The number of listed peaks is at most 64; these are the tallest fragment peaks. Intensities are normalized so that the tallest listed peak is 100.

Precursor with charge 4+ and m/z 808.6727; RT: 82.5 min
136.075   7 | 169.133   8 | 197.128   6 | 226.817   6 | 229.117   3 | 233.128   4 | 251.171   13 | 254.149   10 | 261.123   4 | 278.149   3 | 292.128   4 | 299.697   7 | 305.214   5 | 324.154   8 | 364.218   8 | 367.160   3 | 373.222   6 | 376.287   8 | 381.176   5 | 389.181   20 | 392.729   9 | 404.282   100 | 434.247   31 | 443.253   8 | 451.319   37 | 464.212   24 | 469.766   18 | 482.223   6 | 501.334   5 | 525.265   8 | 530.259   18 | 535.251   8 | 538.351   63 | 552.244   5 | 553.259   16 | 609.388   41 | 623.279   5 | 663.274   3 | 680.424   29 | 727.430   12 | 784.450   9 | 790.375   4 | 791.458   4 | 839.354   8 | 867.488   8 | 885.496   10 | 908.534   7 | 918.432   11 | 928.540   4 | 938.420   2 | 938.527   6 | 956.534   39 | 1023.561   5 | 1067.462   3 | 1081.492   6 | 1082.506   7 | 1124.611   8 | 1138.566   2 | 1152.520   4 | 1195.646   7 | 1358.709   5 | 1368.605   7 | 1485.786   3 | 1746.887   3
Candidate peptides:
1) (+304.21)-VPPEGTAPVGFEPYQYATDVEAASK(+304.21): 99%
Elemental formula: C135[13C]14H225N29[15N]4O46 | Calculated monoisotopic mass: 3230.6633 Da | Mass error: -0.5 ppm | Share of listed intensity explained: 76% | Cleavages seen: 16 of 24 | Protein: Cytochrome c domain-containing protein (Bd1611, Q6MML6) | Residues: 62-86 | Measured neutral mass: 3230.662 Da | Order taken from the database: P3-E4, P8-E12, P13-Q15, V20-E21
Assignments:
mz,ion
136.08,immonium Y
169.13,int. PV-CO
197.13,int. PV
229.12,int. VE
233.13,int. PY-CO
254.15,int. PVG
261.12,int. PY
292.13,int. YQ
305.21,whole tag
324.15,int. PPE
376.29,a1
381.18,int. PPEG
389.18,int. PYQ
404.28,b1
451.32,y1
464.21,int. QYAT
482.22,int. PPEGT
501.33,b2
530.26,int. PVGFE
538.35,y2
552.24,int. PYQY
553.26,int. PPEGTA
609.39,y3
623.28,int. PYQYA
680.42,y4
727.43,b4
784.45,b5
791.46,y5-H2O
867.49,b6-H2O
885.50,b6
908.53,y6
928.54,a7
938.53,b7-H2O
956.53,b7
1023.56,y7
1124.61,y8
1138.57,y18^2
1195.65,y9
1358.71,y10
1485.79,b12
1746.89,y13

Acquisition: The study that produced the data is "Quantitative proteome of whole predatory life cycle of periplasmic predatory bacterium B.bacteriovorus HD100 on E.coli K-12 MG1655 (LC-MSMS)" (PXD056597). The analysed material came from Bdellovibrio bacteriovorus HD100. Sample details: strain: HD100 and K-12 MG1655; material: cell pellet; genotype: wild type; medium: Ca/HEPES buffer. For digestion, trypsin was used. Instrument for these spectra: Orbitrap Fusion Lumos.